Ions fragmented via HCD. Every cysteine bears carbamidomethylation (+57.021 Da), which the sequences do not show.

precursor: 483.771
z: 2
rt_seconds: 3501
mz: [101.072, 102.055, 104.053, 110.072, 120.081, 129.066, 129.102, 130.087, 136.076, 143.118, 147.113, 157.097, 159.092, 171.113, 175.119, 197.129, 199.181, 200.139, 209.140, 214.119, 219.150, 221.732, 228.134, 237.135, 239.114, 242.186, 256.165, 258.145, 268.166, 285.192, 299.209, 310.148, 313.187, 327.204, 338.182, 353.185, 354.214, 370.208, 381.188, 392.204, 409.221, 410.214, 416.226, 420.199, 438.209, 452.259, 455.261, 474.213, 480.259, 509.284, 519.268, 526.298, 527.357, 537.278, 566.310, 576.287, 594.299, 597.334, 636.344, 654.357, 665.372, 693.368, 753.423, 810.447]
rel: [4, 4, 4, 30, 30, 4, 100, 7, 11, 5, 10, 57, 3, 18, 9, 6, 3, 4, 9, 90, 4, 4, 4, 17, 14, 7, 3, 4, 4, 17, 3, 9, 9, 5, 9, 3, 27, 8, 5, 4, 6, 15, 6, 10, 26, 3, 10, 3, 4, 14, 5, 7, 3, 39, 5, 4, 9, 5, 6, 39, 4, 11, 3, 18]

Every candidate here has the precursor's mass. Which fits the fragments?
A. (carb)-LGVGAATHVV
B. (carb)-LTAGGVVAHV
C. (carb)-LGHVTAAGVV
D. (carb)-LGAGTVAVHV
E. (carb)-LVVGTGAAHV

Chosen: A ((carb)-LGVGAATHVV). Matches (b and y ions) = 11 for A, 3 for B, 5 for C, 6 for D and 3 for E.

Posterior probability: 99%
Peak annotations: [(101.072, "internal GA-CO"), (110.072, "imm H"), (129.066, "internal GA"), (129.102, "a1"), (157.097, "b1"), (209.140, "internal HV-CO"), (214.119, "b2"), (228.134, "internal VGA"), (237.135, "internal HV"), (239.114, "internal TH"), (285.192, "a3"), (310.148, "internal ATH"), (313.187, "b3"), (338.182, "internal THV"), (354.214, "y3"), (370.208, "b4"), (381.188, "internal AATH"), (409.221, "internal ATHV"), (416.226, "b9-H2O^2"), (455.261, "y4"), (526.298, "y5"), (597.334, "y6"), (636.344, "y7-H2O"), (654.357, "y7"), (753.423, "y8"), (810.447, "y9")]